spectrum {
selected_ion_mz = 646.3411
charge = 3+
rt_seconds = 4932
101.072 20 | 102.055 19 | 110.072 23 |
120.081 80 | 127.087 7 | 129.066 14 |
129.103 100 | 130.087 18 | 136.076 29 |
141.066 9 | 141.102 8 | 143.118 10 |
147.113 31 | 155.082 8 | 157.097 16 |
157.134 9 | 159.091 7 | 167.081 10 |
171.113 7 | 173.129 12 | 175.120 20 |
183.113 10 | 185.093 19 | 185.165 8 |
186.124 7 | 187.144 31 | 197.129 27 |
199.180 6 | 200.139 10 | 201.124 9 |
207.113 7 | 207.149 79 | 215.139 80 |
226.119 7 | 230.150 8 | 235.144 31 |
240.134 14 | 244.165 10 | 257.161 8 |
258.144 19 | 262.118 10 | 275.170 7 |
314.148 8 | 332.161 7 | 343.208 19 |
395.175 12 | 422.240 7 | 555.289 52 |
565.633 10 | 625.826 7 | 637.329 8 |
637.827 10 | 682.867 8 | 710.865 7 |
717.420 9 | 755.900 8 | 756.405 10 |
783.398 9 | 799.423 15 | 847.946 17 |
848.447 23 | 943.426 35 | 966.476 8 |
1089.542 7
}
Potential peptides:
  ELPSFLGKRTDEAAFQK | 90%
Modifications: none
Monoisotopic mass: 1936.0054 Da
Bonds covered: 7 of 16
From protein: Protein S100-A4 (S100A4, P26447)
Position in protein: 41-57
Measured neutral mass: 1936.001 Da
Assignments:
- imm. Q, 101.072
- a(1), 102.055
- imm. F, 120.081
- y(1)-H2O, 129.103
- y(1)-NH3, 130.087
- y(1), 147.113
- a(2), 215.139
- y(2)-H2O, 257.161
- y(2)-NH3, 258.144
- y(2), 275.170
- internal PSF-H2O, 314.148
- internal PSF, 332.161
- y(3), 422.240
- y(15)+++, 565.633
- y(11)++, 625.826
- y(13)++, 755.900
- y(13)++ isotope, 756.405
- y(14)++, 799.423
- y(15)++, 847.946
- y(15)++ isotope, 848.447

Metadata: The biological source of the sample is Homo sapiens. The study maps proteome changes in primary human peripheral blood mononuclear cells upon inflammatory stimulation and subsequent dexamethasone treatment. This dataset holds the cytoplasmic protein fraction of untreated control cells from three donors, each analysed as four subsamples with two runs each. Recorded for this sample: material: peripheral blood mononuclear cells; treatment: untreated control; extract: cytoplasmic proteins; method: LC-MS/MS, Q Exactive. The protease here was trypsin. Fragmentation technique: HCD.